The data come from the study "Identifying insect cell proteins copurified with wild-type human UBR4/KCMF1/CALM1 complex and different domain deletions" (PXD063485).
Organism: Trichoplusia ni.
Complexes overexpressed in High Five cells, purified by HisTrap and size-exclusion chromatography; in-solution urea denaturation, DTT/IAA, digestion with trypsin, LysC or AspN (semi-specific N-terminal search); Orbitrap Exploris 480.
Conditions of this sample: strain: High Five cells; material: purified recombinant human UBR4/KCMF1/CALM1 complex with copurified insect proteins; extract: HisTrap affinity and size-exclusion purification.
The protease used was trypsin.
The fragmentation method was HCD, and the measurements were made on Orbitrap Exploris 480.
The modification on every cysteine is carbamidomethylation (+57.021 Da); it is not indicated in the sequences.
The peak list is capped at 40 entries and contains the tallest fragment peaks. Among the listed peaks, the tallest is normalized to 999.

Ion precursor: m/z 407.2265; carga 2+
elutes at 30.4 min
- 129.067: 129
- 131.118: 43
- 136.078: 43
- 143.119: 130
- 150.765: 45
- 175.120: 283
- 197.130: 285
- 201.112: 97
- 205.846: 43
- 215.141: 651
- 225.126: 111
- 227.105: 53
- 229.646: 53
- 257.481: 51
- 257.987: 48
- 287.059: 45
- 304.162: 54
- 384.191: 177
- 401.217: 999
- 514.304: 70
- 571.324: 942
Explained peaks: {"y1 +R": 175.120, "y2 +E": 304.162, "y3 +P": 401.217, "y4 +L": 514.304, "y5 +G": 571.324, "y3-NH3": 384.191, "b2-H2O": 225.126, "a2": 215.141, "int. PE": 227.105}
Peptide: EIGLPER, probability 0.99
Modified residues: none; Formula: C35H60N10O12; Theoretical neutral mass: 812.4392 Da; Precursor mass error: -0.9 ppm; Bond coverage: 5 of 6; Source protein: DNA topoisomerase 2 (LOC113498195, A0A7E5W079); Measured neutral mass: 812.438 Da; Order not fixed by the main ion series: E1-I2